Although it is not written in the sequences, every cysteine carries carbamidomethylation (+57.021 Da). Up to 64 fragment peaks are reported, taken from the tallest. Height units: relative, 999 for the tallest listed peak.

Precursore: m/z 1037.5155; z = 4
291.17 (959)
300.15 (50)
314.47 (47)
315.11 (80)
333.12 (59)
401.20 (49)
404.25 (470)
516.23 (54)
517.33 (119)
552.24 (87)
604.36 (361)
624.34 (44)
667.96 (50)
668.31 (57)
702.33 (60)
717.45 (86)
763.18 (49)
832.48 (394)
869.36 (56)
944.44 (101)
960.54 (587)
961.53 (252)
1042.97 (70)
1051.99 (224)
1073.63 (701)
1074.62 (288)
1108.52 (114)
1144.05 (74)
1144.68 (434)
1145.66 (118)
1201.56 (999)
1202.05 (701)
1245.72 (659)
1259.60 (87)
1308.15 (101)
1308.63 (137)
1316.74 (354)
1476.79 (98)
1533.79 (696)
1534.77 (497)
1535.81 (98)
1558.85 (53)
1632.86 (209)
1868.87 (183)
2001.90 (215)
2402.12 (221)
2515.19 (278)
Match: IHGEDFNNVHLHEASSVDTLADIVGCATALQDLSLLGSK
ID confidence: 99%
Mods: only the fixed ones | Elemental formula: C178H284N50O62S | Theoretical neutral mass: 4146.0328 Da | Precursor error: +0.0 ppm | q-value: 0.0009 | Protein: Nickel pincer cofactor biosynthesis protein LarC (NVIE_013770, A0A060HR12) | Protein's organism: Nitrososphaera viennensis | Neutral mass: 4146.033 Da | Residues whose order the peaks leave open: I1-D5, F6-D18, G37-K39
Assignments:
291.17 (959) [y3]
300.15 (50) [?]
314.47 (47) [?]
315.11 (80) [int(CAT-H2O)]
333.12 (59) [int(CAT)]
401.20 (49) [int(DTLA)]
404.25 (470) [y4]
516.23 (54) [?]
517.33 (119) [y5]
552.24 (87) [b5]
604.36 (361) [y6]
624.34 (44) [?]
667.96 (50) [b18 3+]
668.31 (57) [?]
702.33 (60) [?]
717.45 (86) [y7]
763.18 (49) [?]
832.48 (394) [y8]
869.36 (56) [?]
944.44 (101) [b26 3+]
960.54 (587) [y9]
961.53 (252) [?]
1042.97 (70) [b19-H2O 2+]
1051.99 (224) [b19 2+]
1073.63 (701) [y10]
1074.62 (288) [?]
1108.52 (114) [b20 2+]
1144.05 (74) [b21 2+]
1144.68 (434) [y11]
1145.66 (118) [?]
1201.56 (999) [b22 2+]
1202.05 (701) [?]
1245.72 (659) [y12]
1259.60 (87) [b11-NH3]
1308.15 (101) [?]
1308.63 (137) [?]
1316.74 (354) [y13]
1476.79 (98) [y14]
1533.79 (696) [y15]
1534.77 (497) [?]
1535.81 (98) [?]
1558.85 (53) [?]
1632.86 (209) [y16]
1868.87 (183) [b17-H2O]
2001.90 (215) [b18]
2402.12 (221) [b22]
2515.19 (278) [b23]

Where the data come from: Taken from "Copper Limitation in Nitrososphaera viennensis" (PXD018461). The sample originates from Nitrososphaera viennensis EN76. The study examines how the soil ammonia-oxidizing archaeon Nitrososphaera viennensis responds to copper limitation induced by the chelator TETA. Transcriptomics compared copper-limited and copper-replete cultures. Proteomics covered only two copper-limited cultures harvested on day 13, with no control proteomes. Proteins were cut into peptides with trypsin. Source instrument: Q Exactive Plus. Fragments with a clear isotope pattern were recalculated as singly charged ions.